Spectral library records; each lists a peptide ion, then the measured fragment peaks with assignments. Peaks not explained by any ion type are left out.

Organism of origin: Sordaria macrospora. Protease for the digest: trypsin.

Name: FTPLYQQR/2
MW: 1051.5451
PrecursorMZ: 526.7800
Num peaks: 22
86.0968 5 immonium L/I
120.0808 26 immonium F
136.0762 2 immonium Y
175.1187 8 y1
183.1490 45 int(PL-CO)
211.1437 27 int(PL)
221.1284 50 a2
249.1228 18 b2
286.1501 2 y2-NH3
292.1282 1 int(YQ)
303.1773 5 y2
328.1656 1 b3-H2O
374.2090 2 int(PLY)
402.7211 40 y6++
414.2095 1 y3-NH3
431.2352 14 y3
502.2654 2 int(PLYQ)
577.2725 4 y4-NH3
594.2987 96 y4
707.3820 52 y5
787.4034 4 y6-NH3
804.4368 100 y6
Confidence in the match: confident

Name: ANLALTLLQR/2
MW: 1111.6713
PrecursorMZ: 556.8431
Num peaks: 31
86.0967 27 immonium L/I
157.1334 4 int(LA-CO)
158.0924 5 a2
169.0604 15 b2-NH3
175.1188 14 y1
185.1283 8 int(LA)
186.0871 98 b2
187.1433 3 int(LT-CO)
200.1395 5 int(NL-CO)
215.1392 4 int(LT)
228.1339 5 int(NL)
271.1759 7 a3
281.1603 3 b3-H2O
282.1447 6 b3-NH3
286.1493 5 y2-NH3
299.1710 50 b3
303.1764 7 y2
342.2116 3 a4
353.1822 11 b4-NH3
370.2080 12 b4
399.2331 4 y3-NH3
416.2612 17 y3
455.2953 3 y8-H2O++
529.3456 22 y4
630.3927 83 y5
725.4715 5 y6-H2O
726.4500 3 y6-NH3
743.4762 100 y6
796.5037 5 y7-H2O
814.5128 91 y7
927.5970 27 y8
Confidence in the match: confident

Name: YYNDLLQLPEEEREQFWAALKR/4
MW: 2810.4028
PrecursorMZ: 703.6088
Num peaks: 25
201.1235 2 int(DL-CO)
214.1553 2 int(LQ-CO)
229.1179 1 int(DL)
230.0771 4 int(ND)
242.1503 5 int(LQ)
299.1389 16 a2
327.1325 3 b2
343.1613 9 int(NDL)
393.1386 2 int(YND)
487.3350 1 y4
506.2240 1 int(YNDL)
556.2014 3 b4
558.3704 5 y5
669.2822 3 b5
717.3845 1 y11++
744.4436 1 y6
781.9041 2 y12++
886.4349 2 y14-NH3++
910.4303 1 b7
1015.5146 6 y16++
1072.0549 3 y17++
1691.8363 5 y13
1788.9047 100 y14
1901.9786 23 y15
2011.9948 11 y16-H2O
Confidence in the match: confident

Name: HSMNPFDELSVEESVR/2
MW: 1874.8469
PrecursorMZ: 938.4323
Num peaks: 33
175.1186 6 y1
197.1035 4 a2
207.0877 4 b2-H2O
225.0983 42 b2
338.1277 5 b3-H2O
356.1390 9 b3
361.2202 6 y3
442.1866 6 a4
452.1713 7 b4-H2O
453.1542 3 b4-NH3
470.1812 34 b4
490.2627 8 y4
619.3053 8 y5
703.8473 4 y12++
718.3739 4 y6
805.4056 16 y7
829.3291 11 b7
918.4907 13 y8
929.4223 30 p-H2O++
958.3661 3 b8
1029.5211 4 y9-H2O
1047.5330 32 y9
1071.4463 4 b9
1162.5616 15 y10
1309.6332 12 y11
1386.5984 3 b12
1388.6705 4 y12-H2O
1406.6788 100 y12
1502.7062 4 y13-H2O
1520.7278 33 y13
1651.7712 46 y14
1720.7772 3 y15-H2O
1738.7971 22 y15
Confidence in the match: confident

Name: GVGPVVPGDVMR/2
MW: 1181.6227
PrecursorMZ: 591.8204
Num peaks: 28
127.0865 3 int(GP-CO)
129.1022 10 a2
155.0811 8 int(GP)
157.0967 4 b2
169.1333 5 int(PV-CO)
175.1189 4 y1
197.1282 9 int(PV)
214.1188 2 b3
254.1495 20 int(VGP)
296.1965 4 int(PVV)
337.6655 2 y6++
353.2179 7 int(VGPV)
382.2444 4 a5
392.2278 2 b5-H2O
405.2272 7 y3
410.2388 4 b5
481.3115 5 a6
485.2583 2 y9++
491.2976 5 b6-H2O
509.3086 3 b6
577.2760 2 y5
582.8109 6 p-H2O++
657.3035 2 y6-NH3
674.3283 100 y6
773.3964 19 y7
872.4661 5 y8
969.5102 5 y9
1026.5383 5 y10
Confidence in the match: confident

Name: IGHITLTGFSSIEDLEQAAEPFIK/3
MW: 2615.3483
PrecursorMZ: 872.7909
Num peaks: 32
201.1229 6 int(SI)
217.1333 6 int(PF-CO)
243.1331 6 int(IE)
245.1281 20 int(PF)
260.1974 13 y2
308.1716 10 b3
358.1607 9 int(IED)
358.2121 9 int(PFI)
407.2654 5 y3
421.2570 6 b4
504.3170 100 y4
522.3038 10 b5
615.3517 12 y5-H2O
633.3615 17 y5
635.3887 13 b6
704.3987 36 y6
775.4362 39 y7
793.4572 8 b8
886.4703 12 y8-NH3
903.4925 25 y8
940.5259 23 b9
1027.5437 10 b10
1032.5344 34 y9
1096.5857 22 b11-H2O
1114.5834 16 b11
1145.6140 10 y10
1260.6378 16 y11
1356.6992 5 b13
1389.6968 13 y12
1453.7216 5 b14-H2O
1471.7323 17 b14
1713.8534 6 b16
Confidence in the match: confident